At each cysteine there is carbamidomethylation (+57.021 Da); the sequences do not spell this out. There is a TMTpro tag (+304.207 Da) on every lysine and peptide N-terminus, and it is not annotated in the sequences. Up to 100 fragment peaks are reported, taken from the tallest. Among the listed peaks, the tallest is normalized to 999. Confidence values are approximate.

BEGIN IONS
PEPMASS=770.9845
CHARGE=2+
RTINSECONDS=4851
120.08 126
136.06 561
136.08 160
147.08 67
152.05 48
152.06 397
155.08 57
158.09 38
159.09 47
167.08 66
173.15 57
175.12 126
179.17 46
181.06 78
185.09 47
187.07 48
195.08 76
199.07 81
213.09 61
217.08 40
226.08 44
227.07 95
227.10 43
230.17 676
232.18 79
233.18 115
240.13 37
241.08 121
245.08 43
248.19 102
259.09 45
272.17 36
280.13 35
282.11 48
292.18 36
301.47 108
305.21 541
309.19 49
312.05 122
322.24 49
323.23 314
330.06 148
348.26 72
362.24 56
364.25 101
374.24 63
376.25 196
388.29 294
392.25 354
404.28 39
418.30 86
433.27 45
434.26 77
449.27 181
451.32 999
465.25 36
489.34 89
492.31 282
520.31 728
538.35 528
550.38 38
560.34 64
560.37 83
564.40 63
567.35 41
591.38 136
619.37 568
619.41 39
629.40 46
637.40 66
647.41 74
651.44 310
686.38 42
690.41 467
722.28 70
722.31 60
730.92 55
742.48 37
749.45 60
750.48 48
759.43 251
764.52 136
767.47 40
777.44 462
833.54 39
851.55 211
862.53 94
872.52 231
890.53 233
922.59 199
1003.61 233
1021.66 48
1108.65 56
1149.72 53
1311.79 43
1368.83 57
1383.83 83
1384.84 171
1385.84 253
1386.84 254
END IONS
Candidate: SGAVASLLSK (99%)
Monoisotopic mass: 1539.9481 Da | Precursor error: +4.1 ppm | Matched intensity: 50% | Cleavages seen: 9 of 9 | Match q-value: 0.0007 | Protein match: CXXC-type zinc finger protein 5 (Cxxc5, Q91WA4) | Protein positions: 133-142 | Taxon: Mus musculus | Measured neutral mass: 1539.954 Da
Interpreted peaks:
- 305.21: intact tag
- 364.25: a1
- 392.25: b1
- 449.27: b2
- 451.32: y1
- 492.31: a3
- 520.31: b3
- 538.35: y2
- 591.38: a4
- 619.37: b4
- 651.44: y3
- 690.41: b5
- 749.45: a6
- 759.43: b6-18
- 764.52: y4
- 777.44: b6
- 833.54: y5-18
- 851.55: y5
- 862.53: a7
- 872.52: b7-18
- 890.53: b7
- 922.59: y6
- 1003.61: b8
- 1021.66: y7
- 1149.72: y9

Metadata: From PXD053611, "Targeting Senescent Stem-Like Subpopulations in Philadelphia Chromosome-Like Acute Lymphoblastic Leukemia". Sample: Mus musculus. Sample details: run type: fraction series; material: leukemia cells from xenograft; health: CRLF2-rearranged Ph-like B-cell acute lymphoblastic leukemia; treatment: ruxolitinib in vivo; extract: TiO2 phosphopeptide enrichment; mixed channels: ruxolitinib 0, 3, 7, 28, 56 days in two xenograft models; fraction: 3. Digestion of the proteins employed trypsin. These are HCD spectra acquired on Q Exactive HF.